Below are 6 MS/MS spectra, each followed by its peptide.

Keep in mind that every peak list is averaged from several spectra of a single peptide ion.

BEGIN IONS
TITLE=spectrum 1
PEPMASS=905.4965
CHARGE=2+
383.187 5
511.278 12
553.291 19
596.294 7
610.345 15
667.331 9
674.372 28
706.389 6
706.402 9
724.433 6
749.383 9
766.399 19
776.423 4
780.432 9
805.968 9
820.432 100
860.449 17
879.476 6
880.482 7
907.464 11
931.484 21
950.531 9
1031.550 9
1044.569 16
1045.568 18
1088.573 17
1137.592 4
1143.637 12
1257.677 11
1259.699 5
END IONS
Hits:
  GLPEGVNVIAWGLSLER	0.90
Annotated peaks: 674.372 (y6), 860.449 (y7), 931.484 (y8), 1044.569 (y9), 1143.637 (y10), 1257.677 (y11), 820.432 (y15^2+), 553.291 (b6), 667.331 (b7), 766.399 (b8), 879.476 (b9), 383.187 (internal-PEGV), 596.294 (internal-PEGVNV), 880.482 (b9 iso1), 1045.568 (y9 iso1)

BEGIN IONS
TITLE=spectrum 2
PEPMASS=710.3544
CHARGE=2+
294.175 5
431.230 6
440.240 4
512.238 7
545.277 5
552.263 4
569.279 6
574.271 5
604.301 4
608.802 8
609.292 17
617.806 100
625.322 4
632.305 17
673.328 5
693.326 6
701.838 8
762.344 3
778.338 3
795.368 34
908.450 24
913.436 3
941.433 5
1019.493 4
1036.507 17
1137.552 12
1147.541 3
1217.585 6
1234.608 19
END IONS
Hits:
  GQPTQLYSNHFK	0.99
Annotated peaks: 294.175 (y2), 431.230 (y3), 545.277 (y4), 632.305 (y5), 795.368 (y6), 908.450 (y7), 1036.507 (y8), 1137.552 (y9), 569.279 (y9^2+), 1234.608 (y10), 617.806 (y10^2+), 512.238 (b5), 625.322 (b6), 778.338 (y6-NH3), 1217.585 (y10-NH3), 608.802 (y10-H2O^2+), 609.292 (y10-NH3^2+), 673.328 (y11-NH3^2+), 701.838 (precursor-NH3^2+), 440.240 (internal-PTQL)

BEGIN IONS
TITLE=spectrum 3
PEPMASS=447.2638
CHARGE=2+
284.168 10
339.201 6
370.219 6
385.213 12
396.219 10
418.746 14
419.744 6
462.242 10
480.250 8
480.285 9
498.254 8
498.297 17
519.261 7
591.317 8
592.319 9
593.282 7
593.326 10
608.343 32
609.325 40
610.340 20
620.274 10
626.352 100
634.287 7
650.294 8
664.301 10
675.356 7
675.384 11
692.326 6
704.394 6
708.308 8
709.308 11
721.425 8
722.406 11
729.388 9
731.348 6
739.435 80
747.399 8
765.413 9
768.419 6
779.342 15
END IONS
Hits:
  GPIQLTHK	0.99
Annotated peaks: 284.168 (y2), 385.213 (y3), 498.297 (y4), 626.352 (y5), 739.435 (y6), 370.219 (y6^2+), 418.746 (y7^2+), 396.219 (b4), 610.340 (b6), 747.399 (b7), 480.285 (y4-H2O), 608.343 (y5-H2O), 609.325 (y5-NH3), 721.425 (y6-H2O), 722.406 (y6-NH3), 593.326 (b6-NH3), 729.388 (b7-H2O), 339.201 (internal-PIQ), 480.250 (internal-QLTH)

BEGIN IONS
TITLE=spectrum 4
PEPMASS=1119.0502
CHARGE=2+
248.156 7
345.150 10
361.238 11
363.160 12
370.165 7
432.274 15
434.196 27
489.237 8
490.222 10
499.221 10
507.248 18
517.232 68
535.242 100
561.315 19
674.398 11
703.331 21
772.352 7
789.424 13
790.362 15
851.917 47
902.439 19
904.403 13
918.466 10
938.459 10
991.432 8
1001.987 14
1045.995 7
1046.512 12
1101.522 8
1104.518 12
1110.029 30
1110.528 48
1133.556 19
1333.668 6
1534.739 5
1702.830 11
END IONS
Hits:
  FSQATPASNSLSQEDIEALTK	0.99
Annotated peaks: 248.156 (y2), 361.238 (y3), 432.274 (y4), 561.315 (y5), 674.398 (y6), 789.424 (y7), 918.466 (y8), 1046.512 (y9), 1133.556 (y10), 1333.668 (y12), 1534.739 (y14), 1702.830 (y16), 851.917 (y16^2+), 902.439 (y17^2+), 1001.987 (y19^2+), 363.160 (b3), 434.196 (b4), 535.242 (b5), 703.331 (b7), 790.362 (b8), 904.403 (b9), 991.432 (b10), 1104.518 (b11), 345.150 (b3-H2O), 517.232 (b5-H2O), 772.352 (b8-H2O), 507.248 (a5), 1110.029 (precursor-H2O^2+), 1110.528 (precursor-NH3^2+), 370.165 (internal-PASN)

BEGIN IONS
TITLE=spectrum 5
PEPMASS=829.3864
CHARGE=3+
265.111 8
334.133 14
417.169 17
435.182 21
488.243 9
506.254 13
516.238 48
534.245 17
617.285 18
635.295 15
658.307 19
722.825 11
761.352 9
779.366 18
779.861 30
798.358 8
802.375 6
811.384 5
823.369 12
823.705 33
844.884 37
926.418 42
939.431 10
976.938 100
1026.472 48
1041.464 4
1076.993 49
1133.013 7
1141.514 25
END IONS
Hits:
  GFETVTYMLEGAFTHQDFAGHK	0.99
Annotated peaks: 802.375 (y7), 939.431 (y8), 658.307 (y12^2+), 722.825 (y13^2+), 779.366 (y14^2+), 844.884 (y15^2+), 926.418 (y16^2+), 976.938 (y17^2+), 1026.472 (y18^2+), 1076.993 (y19^2+), 1141.514 (y20^2+), 761.352 (y20^3+), 334.133 (b3), 435.182 (b4), 534.245 (b5), 635.295 (b6), 798.358 (b7), 1133.013 (y20-NH3^2+), 417.169 (b4-H2O), 516.238 (b5-H2O), 617.285 (b6-H2O), 506.254 (a5), 823.369 (precursor-H2O^3+), 823.705 (precursor-NH3^3+), 265.111 (internal-TY), 779.861 (y14^2+ iso1)

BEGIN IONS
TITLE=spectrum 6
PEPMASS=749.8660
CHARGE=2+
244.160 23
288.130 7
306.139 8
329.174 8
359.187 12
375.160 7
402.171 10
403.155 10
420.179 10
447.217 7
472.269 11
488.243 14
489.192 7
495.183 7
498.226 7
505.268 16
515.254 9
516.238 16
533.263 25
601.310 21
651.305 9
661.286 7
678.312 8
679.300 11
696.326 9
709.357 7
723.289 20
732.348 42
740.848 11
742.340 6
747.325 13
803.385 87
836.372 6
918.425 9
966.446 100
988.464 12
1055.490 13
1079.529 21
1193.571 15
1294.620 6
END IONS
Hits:
  GFTNLYAMEIDPK	0.99
Annotated peaks: 244.160 (y2), 359.187 (y3), 472.269 (y4), 601.310 (y5), 732.348 (y6), 803.385 (y7), 966.446 (y8), 1079.529 (y9), 1193.571 (y10), 1294.620 (y11), 306.139 (b3), 420.179 (b4), 533.263 (b5), 696.326 (b6), 288.130 (b3-H2O), 402.171 (b4-H2O), 403.155 (b4-NH3), 515.254 (b5-H2O), 516.238 (b5-NH3), 678.312 (b6-H2O), 679.300 (b6-NH3), 505.268 (a5), 740.848 (precursor-H2O^2+), 329.174 (internal-TNL), 489.192 (internal-MEID), 495.183 (internal-YAME)

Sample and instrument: Species: Zea mays. Tandem mass spectra were obtained by CID.